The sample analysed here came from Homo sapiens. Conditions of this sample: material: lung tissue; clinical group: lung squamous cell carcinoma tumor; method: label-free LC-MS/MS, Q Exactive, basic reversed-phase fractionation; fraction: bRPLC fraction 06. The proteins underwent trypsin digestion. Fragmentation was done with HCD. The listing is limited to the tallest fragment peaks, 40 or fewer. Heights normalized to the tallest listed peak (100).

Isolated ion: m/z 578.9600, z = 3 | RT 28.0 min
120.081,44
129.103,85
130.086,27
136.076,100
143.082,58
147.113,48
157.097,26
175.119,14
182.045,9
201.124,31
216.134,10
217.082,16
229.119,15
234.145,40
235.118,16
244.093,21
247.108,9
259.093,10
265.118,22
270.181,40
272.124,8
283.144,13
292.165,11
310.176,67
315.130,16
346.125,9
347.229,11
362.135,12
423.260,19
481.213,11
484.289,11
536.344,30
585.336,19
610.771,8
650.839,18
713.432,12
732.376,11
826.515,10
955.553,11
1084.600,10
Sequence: [Carbamyl]-VEYSEEELKTHISK
Estimated confidence: 90%
Mods: carbamylation on the N-terminus
Elemental formula: C75H119N19O28
Calculated mass: 1733.8472 Da
Intensity explained: 58%
Cleavages seen: 12 of 13
From protein: X-ray repair cross-complementing protein 6 (XRCC6, P12956)
Location: 557-570
Observed mass: 1733.858 Da
Fragment matches:
120.081,44 <unknown>
129.103,85 <y1-H2O>
130.086,27 <y1-NH3>
136.076,100 <immonium Y>
143.082,58 <b1>
147.113,48 <y1>
157.097,26 <unknown>
175.119,14 <unknown>
182.045,9 <unknown>
201.124,31 <int IS>
216.134,10 <y2-H2O>
217.082,16 <int SE>
229.119,15 <unknown>
234.145,40 <y2>
235.118,16 <unknown>
244.093,21 <unknown>
247.108,9 <unknown>
259.093,10 <int EE>
265.118,22 <unknown>
270.181,40 <unknown>
272.124,8 <b2>
283.144,13 <unknown>
292.165,11 <unknown>
310.176,67 <unknown>
315.130,16 <unknown>
346.125,9 <int SEE>
347.229,11 <y3>
362.135,12 <unknown>
423.260,19 <unknown>
481.213,11 <unknown>
484.289,11 <y4>
536.344,30 <unknown>
585.336,19 <y5>
610.771,8 <unknown>
650.839,18 <y11^2>
713.432,12 <y6>
732.376,11 <y12^2>
826.515,10 <y7>
955.553,11 <y8>
1084.600,10 <y9>